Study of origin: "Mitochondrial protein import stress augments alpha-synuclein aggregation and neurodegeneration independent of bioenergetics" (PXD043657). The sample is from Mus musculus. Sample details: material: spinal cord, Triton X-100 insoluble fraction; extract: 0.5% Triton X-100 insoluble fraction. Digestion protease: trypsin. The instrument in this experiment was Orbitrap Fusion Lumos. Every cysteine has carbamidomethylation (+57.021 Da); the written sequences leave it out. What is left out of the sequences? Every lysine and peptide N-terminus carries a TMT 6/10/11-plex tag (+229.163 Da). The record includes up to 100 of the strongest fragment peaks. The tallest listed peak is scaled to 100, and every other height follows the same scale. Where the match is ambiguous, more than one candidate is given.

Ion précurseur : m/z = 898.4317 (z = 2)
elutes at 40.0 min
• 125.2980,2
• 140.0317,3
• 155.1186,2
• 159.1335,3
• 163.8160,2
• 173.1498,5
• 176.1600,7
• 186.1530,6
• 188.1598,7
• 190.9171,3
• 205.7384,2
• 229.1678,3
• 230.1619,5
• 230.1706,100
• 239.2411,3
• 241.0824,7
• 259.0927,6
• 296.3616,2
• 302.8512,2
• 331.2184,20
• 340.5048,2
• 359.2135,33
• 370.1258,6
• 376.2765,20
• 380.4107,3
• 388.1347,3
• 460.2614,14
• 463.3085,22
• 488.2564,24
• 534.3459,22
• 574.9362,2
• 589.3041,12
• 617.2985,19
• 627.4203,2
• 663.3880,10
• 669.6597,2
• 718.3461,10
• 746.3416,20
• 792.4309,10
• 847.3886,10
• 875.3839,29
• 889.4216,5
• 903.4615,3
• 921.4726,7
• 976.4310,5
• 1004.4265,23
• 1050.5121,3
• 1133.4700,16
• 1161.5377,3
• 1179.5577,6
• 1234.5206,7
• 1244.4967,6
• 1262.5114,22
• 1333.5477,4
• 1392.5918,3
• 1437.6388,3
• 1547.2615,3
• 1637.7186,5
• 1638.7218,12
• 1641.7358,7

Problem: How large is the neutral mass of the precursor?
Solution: 1794.849 Da, which is the difference m/z − 1.00728 multiplied by 2.

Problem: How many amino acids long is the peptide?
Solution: The peptide is 11 residues long.

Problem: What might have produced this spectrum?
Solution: {"EEEEEEEEASK": "99%"}

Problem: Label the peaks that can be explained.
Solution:
- tag ion, 230.1706
- internal EE-H2O, 241.0824
- internal EE, 259.0927
- a1, 331.2184
- b1, 359.2135
- internal EEE-H2O, 370.1258
- y1, 376.2765
- internal EEE, 388.1347
- a2, 460.2614
- y2, 463.3085
- b2, 488.2564
- y3, 534.3459
- a3, 589.3041
- b3, 617.2985
- y4, 663.3880
- a4, 718.3461
- b4, 746.3416
- y5, 792.4309
- a5, 847.3886
- b5, 875.3839
- p-H2O++, 889.4216
- y6-H2O, 903.4615
- y6, 921.4726
- a6, 976.4310
- b6, 1004.4265
- y7, 1050.5121
- b7, 1133.4700
- y8-H2O, 1161.5377
- y8, 1179.5577
- a8, 1234.5206
- b8-H2O, 1244.4967
- b8, 1262.5114
- b9, 1333.5477
- y10, 1437.6388

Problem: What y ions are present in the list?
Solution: y1, y2, y3, y4, y5, y6, y7, y8 and y10.

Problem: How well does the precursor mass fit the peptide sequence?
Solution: +4.2 ppm, based on a calculated m/z of 898.4279.

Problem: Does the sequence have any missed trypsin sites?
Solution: Count: 0.

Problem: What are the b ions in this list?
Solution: b1, b2, b3, b4, b5, b6, b7, b8 and b9.